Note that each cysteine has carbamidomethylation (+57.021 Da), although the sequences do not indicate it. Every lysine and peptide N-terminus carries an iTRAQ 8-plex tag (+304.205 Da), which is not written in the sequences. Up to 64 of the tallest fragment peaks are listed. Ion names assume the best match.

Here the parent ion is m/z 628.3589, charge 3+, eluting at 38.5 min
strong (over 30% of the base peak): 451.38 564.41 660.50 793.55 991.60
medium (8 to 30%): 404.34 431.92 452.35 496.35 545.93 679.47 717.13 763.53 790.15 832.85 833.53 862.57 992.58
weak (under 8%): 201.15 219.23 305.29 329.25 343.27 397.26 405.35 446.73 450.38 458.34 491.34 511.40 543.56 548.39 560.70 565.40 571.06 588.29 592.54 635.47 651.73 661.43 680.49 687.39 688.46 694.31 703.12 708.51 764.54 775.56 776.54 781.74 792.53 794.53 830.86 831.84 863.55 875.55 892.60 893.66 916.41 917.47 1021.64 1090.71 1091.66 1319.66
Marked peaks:
y1	451.38
y2	564.41
y3	679.47
y4	793.55
y4++	397.26
y5	892.60
y6	1021.64
y6++	511.40
b1	404.34
b2	491.34
b3	548.39
b4	635.47
b5	763.53
b6	862.57
b6++	431.92
b7	991.60
b7++	496.35
b8	1090.71
b8++	545.93
b10	1319.66
b10++	660.50
b11++	717.13
y4-H2O	775.56
y4-NH3	776.54
y5-NH3	875.55
b1 13C	405.35
y1 13C	452.35
y2 13C	565.40
y3 13C	680.49
b5 13C	764.54
y4 13C	794.53
b6 13C	863.55
y5 13C	893.66
b7 13C	992.58
b8 13C	1091.66
Matches:
1) VSGSQVEVNDIK - 99%
Molecular formula: C67[13C]14H139N21[15N]2O27; Error: -3.8 ppm; Share of listed intensity explained: 78%; Backbone bonds with an ion: 11 of 11; Residues whose order the peaks leave open: none

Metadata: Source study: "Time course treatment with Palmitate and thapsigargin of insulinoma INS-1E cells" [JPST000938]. Species sampled: Rattus rattus. Conditions of this sample: material: INS-1E insulinoma cells; strain: INS-1E. Proteolytic enzyme: trypsin. Instrument and fragmentation method: LTQ Orbitrap Velos, CID. Expect fragment mass errors of up to 0.5 m/z.